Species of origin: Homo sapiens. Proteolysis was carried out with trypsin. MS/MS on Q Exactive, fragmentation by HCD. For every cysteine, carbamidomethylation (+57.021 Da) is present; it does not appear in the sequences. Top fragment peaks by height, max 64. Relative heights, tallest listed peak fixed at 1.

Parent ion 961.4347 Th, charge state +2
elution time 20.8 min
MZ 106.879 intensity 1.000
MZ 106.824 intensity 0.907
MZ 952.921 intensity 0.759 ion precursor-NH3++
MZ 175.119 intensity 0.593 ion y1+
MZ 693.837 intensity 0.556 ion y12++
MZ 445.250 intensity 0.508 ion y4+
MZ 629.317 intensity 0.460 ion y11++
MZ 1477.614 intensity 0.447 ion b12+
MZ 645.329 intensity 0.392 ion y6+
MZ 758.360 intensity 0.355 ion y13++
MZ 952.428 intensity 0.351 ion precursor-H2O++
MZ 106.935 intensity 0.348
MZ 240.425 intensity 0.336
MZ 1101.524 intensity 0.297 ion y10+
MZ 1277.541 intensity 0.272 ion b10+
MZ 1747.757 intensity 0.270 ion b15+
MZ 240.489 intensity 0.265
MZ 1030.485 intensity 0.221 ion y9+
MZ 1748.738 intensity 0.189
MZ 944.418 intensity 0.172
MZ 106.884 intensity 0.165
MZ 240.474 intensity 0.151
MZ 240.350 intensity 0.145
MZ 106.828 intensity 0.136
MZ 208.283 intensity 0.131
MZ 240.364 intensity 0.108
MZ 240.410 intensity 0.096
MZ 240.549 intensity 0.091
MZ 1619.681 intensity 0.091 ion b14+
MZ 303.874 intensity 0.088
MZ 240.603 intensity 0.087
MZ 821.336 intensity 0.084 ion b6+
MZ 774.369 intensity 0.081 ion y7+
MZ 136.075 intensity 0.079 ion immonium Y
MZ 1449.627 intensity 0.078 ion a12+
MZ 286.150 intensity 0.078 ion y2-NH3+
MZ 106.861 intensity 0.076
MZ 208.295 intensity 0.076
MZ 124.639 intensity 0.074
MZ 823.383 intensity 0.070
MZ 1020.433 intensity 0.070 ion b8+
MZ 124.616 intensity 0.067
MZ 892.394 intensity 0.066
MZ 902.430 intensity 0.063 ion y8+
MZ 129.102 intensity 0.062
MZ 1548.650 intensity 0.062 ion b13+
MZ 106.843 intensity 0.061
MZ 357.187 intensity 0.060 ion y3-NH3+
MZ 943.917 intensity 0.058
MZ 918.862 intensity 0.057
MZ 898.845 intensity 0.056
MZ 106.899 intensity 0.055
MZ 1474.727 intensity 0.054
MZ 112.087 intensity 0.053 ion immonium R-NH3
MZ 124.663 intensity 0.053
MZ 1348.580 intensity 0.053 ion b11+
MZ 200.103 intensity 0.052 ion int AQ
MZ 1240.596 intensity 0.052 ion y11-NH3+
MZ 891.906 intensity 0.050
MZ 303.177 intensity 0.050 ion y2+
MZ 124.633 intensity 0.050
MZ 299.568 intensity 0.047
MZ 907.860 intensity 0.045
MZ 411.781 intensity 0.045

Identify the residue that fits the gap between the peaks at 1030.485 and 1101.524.
Peak-to-peak difference 71.039; matches alanine (A), residue mass 71.037.

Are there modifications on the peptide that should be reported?
No, nothing to report.

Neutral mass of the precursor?
The calculation (m/z − 1.00728) × 2 returns 1920.855 Da.

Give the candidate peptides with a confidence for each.
YNEEERAQQEAEAAQR
Certainty: 0.99
Runners-up: -

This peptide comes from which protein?
Tubulin-folding cofactor B (TBCB, Q99426), residues 133 to 148.